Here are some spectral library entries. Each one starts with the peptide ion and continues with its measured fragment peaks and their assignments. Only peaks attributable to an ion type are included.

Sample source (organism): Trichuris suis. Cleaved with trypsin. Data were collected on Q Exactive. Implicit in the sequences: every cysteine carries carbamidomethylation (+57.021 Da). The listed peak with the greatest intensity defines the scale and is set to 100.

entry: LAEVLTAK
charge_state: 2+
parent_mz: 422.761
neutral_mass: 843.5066
peak_mz: [72.08, 74.06, 84.04, 84.08, 86.10, 102.06, 129.10, 130.09, 147.11, 157.13, 185.13, 185.16, 197.13, 200.14, 201.09, 201.12, 213.16, 215.14, 218.15, 229.12, 300.15, 319.20, 322.19, 432.28, 531.35, 660.40, 731.43]
height: [30, 6, 5, 19, 100, 7, 21, 6, 13, 17, 10, 4, 2, 2, 2, 3, 2, 2, 5, 2, 3, 8, 4, 5, 3, 4, 2]
label: ["imm(V)", "imm(T)", "imm(E-H2O)", "imm(K-NH3)", "imm(L/I)", "imm(E)", "y1-H2O", "y1-NH3", "y1", "a2", "b2", "int. VL-CO", "int. LT-H2O", "y2-H2O", "int. AE", "y2-NH3", "int. VL", "int. LT", "y2", "int. EV", "int. AEV", "y3", "y6-NH3++", "y4", "y5", "y6", "y7"]
P(correct): 0.99

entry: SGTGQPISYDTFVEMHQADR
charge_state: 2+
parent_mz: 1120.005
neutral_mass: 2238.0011
peak_mz: [159.08, 175.12, 183.15, 200.10, 211.14, 246.11, 269.12, 285.12, 287.14, 298.18, 303.13, 361.18, 413.18, 431.19, 489.24, 576.27, 623.32, 626.30, 641.32, 757.34, 799.86, 886.38, 895.92, 904.92, 959.94, 985.45, 1132.53, 1233.57, 1348.60, 1511.66, 1580.69, 1581.67, 1598.69, 1711.75, 1790.82, 1808.83]
height: [8, 22, 29, 7, 17, 15, 6, 15, 7, 13, 8, 12, 29, 17, 19, 12, 8, 30, 7, 30, 12, 41, 9, 37, 7, 31, 24, 51, 43, 42, 6, 7, 92, 13, 9, 100]
label: ["int. GT", "y1", "int. PI-CO", "int. QA", "int. PI", "b3", "int. TGQ-H2O", "b4-H2O", "int. TGQ", "int. PIS", "b4", "y3", "b5-H2O", "b5", "y4", "int. PISYD", "b7-H2O", "y5", "b7", "y6", "y13++", "y7", "y15-H2O++", "y15++", "y16-H2O++", "y8", "y9", "y10", "y11", "y12", "y13-H2O", "y13-NH3", "y13", "y14", "y15-H2O", "y15"]
P(correct): 0.99